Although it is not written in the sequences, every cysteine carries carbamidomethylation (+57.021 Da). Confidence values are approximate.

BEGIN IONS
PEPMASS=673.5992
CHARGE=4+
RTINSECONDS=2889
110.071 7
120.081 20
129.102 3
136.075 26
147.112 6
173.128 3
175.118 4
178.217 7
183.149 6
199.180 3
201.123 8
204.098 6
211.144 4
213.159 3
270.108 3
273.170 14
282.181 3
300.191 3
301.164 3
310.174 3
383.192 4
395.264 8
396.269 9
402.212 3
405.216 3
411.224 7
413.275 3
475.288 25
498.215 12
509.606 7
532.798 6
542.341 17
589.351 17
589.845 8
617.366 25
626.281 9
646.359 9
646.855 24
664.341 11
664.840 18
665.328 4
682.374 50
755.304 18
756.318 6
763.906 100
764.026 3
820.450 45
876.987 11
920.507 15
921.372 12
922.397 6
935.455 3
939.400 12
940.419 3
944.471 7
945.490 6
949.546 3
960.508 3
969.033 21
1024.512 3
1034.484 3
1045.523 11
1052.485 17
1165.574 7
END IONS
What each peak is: y13 2+ = 763.906; y12 2+ = 682.374; y14 2+ = 820.450; imm Y = 136.075; y8 2+ = 475.288; y11 2+ = 646.855; y17 2+ = 969.033; y10 2+ = 589.351; b10 = 1052.485; y16 2+ = 920.507; b5 = 498.215; b9 = 939.400; y15 2+ = 876.987; y17 3+ = 646.359; b6 = 626.281; y10 2+ iso1 = 589.845; SL internal = 201.123; imm H = 110.071; y13 3+ = 509.606; b11 = 1165.574; y9 2+ = 532.798; y1 = 175.118; b4 = 383.192; SL-CO internal = 173.128; b9 iso1 = 940.419; b3 = 270.108; b10-H2O = 1034.484; y17-NH3 2+ = 960.508
Sequences that fit:
1) PGDLDQEPSLLYADLDHLALSRPR 99%
Elemental formula: C118H187N33O39 | Monoisotopic mass: 2690.3664 Da | Precursor error: +0.5 ppm | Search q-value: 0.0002 | Specificity: one end was not made by the enzyme | Order not shown by the fragments: P1-D3, H17-P23

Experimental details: Recorded for this sample: run type: standard; material: synthetic tryptic peptide pool. Recorded with HCD fragmentation (instrument: Orbitrap Fusion ETD). No biological sample was used; the peptides were synthesised.